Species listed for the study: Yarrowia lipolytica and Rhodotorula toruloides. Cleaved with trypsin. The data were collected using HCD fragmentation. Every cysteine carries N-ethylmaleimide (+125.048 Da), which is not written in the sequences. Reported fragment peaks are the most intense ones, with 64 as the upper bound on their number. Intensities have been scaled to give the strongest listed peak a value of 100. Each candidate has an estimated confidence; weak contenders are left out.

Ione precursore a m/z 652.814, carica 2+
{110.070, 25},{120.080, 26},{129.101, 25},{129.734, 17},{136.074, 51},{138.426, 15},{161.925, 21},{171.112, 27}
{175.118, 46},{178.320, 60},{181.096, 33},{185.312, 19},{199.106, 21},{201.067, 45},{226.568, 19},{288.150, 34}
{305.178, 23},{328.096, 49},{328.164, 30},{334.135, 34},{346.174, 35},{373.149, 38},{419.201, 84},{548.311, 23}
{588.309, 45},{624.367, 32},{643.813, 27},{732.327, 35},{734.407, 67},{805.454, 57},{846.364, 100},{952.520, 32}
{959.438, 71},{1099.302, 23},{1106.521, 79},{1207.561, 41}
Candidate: PTFINANQEDR
How sure: 99%
Modified residues: none | Elemental formula: C55H85N17O20 | Calculated mass: 1303.6157 Da | Neutral mass: 1303.613 Da | Termini: one end was not made by the enzyme
Identified fragments: 120.080 = imm(F), 171.112 = a2, 175.118 = y1, 181.096 = b2-H2O, 199.106 = b2, 328.164 = b3-H2O, 346.174 = b3, 732.327 = y6, 846.364 = y7, 959.438 = y8, 1106.521 = y9, 1207.561 = y10